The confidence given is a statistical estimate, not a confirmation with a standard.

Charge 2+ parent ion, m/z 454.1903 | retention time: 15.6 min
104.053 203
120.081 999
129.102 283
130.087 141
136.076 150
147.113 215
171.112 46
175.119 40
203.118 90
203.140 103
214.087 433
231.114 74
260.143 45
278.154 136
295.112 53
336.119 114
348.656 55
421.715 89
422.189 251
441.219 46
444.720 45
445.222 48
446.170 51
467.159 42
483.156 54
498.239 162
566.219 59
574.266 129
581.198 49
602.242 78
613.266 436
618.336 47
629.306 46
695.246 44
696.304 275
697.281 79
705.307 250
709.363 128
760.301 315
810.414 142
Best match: FM[Oxidation]DGYMK (very strong)
Mods: oxidation on M2; Matched intensity: 66%; Cleavages seen: 6 of 6; Organism: Methanococcus maripaludis; Residues the ladder does not order: none
Ions assigned: {"120.081": "imm F", "613.266": "y5", "760.301": "y6", "129.102": "y1-H2O", "696.304": "y6-CH4SO", "422.189": "parent-CH4SO^2+", "147.113": "y1", "104.053": "imm M", "498.239": "y4", "136.076": "imm Y", "130.087": "y1-NH3", "278.154": "y2", "336.119": "int DGY", "231.114": "b2-CH4SO", "483.156": "int M[Oxidation]DGY", "295.112": "b2", "441.219": "y3", "260.143": "y2-H2O", "467.159": "b4"}

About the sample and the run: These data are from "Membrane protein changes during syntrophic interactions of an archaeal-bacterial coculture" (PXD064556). Species in the dataset: Nitratidesulfovibrio vulgaris str. Hildenborough and Methanococcus maripaludis S2. Conditions of this sample: treatment: monoculture; material: whole cells; medium: CCMA medium, anaerobic, 37 °C; time: stationary phase. enzyme=trypsin. MS2 spectra: HCD, acquired on Orbitrap Exploris 480.